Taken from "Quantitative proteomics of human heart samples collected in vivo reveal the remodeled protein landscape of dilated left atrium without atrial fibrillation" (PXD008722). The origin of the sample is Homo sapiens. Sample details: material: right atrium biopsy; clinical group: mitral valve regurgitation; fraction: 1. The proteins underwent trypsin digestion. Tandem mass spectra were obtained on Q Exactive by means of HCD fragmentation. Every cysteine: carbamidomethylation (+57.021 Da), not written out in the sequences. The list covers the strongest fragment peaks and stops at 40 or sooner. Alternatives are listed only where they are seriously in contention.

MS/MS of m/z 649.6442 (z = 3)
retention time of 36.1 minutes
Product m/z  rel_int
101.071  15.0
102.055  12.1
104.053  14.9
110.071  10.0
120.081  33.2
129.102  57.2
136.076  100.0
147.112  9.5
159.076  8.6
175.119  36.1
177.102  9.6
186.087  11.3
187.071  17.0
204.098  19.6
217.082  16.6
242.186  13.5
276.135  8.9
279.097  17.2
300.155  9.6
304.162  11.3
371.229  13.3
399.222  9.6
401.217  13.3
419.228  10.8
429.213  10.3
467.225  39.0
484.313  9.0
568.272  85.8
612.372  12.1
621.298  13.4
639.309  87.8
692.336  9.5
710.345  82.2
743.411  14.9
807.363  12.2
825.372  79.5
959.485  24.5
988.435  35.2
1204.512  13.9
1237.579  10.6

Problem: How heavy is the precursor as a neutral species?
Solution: From (m/z − 1.00728) × 3 we get 1945.911 Da.

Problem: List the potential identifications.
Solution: LKEIQMSEYDAATYER
Reliability: high

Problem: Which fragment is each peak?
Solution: 175.119 y_1, 304.162 y_2, 467.225 y_3, 568.272 y_4, 639.309 y_5, 710.345 y_6, 825.372 y_7, 988.435 y_8, 1204.512 y_10, 242.186 b_2, 371.229 b_3, 484.313 b_4, 612.372 b_5, 743.411 b_6, 959.485 b_8, 1237.579 b_10, 621.298 y_5-H2O, 692.336 y_6-H2O, 807.363 y_7-H2O, 159.076 int DA-CO, 187.071 int DA, 217.082 int SE, 279.097 int YD, 101.071 Q immonium, 102.055 E immonium, 104.053 M immonium, 136.076 Y immonium